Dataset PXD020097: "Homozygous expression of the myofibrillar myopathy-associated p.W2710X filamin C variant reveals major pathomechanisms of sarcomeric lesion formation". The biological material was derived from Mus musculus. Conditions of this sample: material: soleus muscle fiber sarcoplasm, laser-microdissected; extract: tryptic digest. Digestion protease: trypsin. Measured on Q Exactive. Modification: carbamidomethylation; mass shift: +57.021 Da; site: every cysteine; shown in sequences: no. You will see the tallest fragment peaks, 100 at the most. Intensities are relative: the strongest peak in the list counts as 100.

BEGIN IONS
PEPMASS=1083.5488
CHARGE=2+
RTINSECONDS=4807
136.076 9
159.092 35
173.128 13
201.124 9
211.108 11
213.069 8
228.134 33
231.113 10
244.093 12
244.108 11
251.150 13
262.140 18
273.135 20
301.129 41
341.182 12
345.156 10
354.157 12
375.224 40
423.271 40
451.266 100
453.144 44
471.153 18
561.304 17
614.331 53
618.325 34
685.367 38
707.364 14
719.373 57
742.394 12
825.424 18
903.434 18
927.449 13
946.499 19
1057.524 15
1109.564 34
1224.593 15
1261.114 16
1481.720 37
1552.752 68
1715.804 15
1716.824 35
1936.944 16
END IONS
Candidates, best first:
#1 SLIHYAGTVDYNITGWLDK (confident)
PTMs: none | Formula: C100H148N24O30 | Calculated mass: 2165.0793 Da | Share of listed intensity explained: 76% | Backbone bonds with an ion: 13 of 18 | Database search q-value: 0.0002 | From protein: Myosin-2 (Myh2, G3UW82) | Protein positions: 581-599 | Species: Mus musculus
Fragment matches: y2 = 262.14, y3 = 375.22, y4 = 561.30, y5 = 618.33, y6 = 719.37, y8 = 946.50, y9 = 1109.56, y10 = 1224.59, y13 = 1481.72, y14 = 1552.75, b2 = 201.12, b4 = 451.27, b5 = 614.33, b6 = 685.37, b7 = 742.39, b10 = 1057.52, b8-H2O = 825.42, a2 = 173.13, a4 = 423.27, int. NI = 228.13, int. GW = 244.11, int. IH = 251.15, int. HY-CO = 273.14, int. HY = 301.13, int. TGW = 345.16, imm. Y = 136.08, imm. W = 159.09